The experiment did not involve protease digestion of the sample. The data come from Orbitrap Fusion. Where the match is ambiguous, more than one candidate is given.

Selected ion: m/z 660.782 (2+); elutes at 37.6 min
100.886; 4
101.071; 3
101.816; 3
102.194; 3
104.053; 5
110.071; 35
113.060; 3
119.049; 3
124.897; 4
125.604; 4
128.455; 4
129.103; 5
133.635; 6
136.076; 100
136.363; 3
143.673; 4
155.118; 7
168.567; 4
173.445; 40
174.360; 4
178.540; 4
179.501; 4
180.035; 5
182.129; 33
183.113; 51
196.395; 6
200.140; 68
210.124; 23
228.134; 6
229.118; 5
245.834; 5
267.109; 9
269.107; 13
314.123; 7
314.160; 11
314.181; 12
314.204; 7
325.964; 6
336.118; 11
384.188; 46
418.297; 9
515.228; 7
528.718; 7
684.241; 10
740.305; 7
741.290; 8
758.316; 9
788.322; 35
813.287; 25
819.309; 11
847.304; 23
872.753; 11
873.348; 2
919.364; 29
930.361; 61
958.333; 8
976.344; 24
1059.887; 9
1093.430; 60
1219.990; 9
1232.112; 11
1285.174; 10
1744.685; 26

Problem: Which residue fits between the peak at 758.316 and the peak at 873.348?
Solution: A residue mass of 115.027, that of aspartate (D), matches the observed gap of 115.032.

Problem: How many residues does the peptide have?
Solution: 11 amino acid residues.

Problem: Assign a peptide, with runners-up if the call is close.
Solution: QVYGDQDMHEV 0.99

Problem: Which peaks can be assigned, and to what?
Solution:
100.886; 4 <n/a>
101.071; 3 <a1>
101.816; 3 <n/a>
102.194; 3 <n/a>
104.053; 5 <Imm-M>
110.071; 35 <Imm-H>
113.060; 3 <n/a>
119.049; 3 <n/a>
124.897; 4 <n/a>
125.604; 4 <n/a>
128.455; 4 <n/a>
129.103; 5 <n/a>
133.635; 6 <n/a>
136.076; 100 <Imm-Y>
136.363; 3 <n/a>
143.673; 4 <n/a>
155.118; 7 <n/a>
168.567; 4 <n/a>
173.445; 40 <n/a>
174.360; 4 <n/a>
178.540; 4 <n/a>
179.501; 4 <n/a>
180.035; 5 <n/a>
182.129; 33 <n/a>
183.113; 51 <n/a>
196.395; 6 <n/a>
200.140; 68 <a2>
210.124; 23 <b2-H2O>
228.134; 6 <b2>
229.118; 5 <y2-H2O>
245.834; 5 <n/a>
267.109; 9 <internal HE>
269.107; 13 <internal MH>
314.123; 7 <n/a>
314.160; 11 <n/a>
314.181; 12 <n/a>
314.204; 7 <n/a>
325.964; 6 <n/a>
336.118; 11 <internal YGD>
384.188; 46 <y3>
418.297; 9 <n/a>
515.228; 7 <y4>
528.718; 7 <b9-H2O 2+>
684.241; 10 <n/a>
740.305; 7 <y6-H2O>
741.290; 8 <y6-NH3>
758.316; 9 <y6>
788.322; 35 <b7-H2O>
813.287; 25 <n/a>
819.309; 11 <n/a>
847.304; 23 <n/a>
872.753; 11 <n/a>
873.348; 2 <y7>
919.364; 29 <b8-H2O>
930.361; 61 <y8>
958.333; 8 <n/a>
976.344; 24 <n/a>
1059.887; 9 <n/a>
1093.430; 60 <y9>
1219.990; 9 <n/a>
1232.112; 11 <n/a>
1285.174; 10 <n/a>
1744.685; 26 <n/a>

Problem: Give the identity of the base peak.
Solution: The peak at m/z 136.076 comes from Imm-Y, that is, the immonium ion of tyrosine.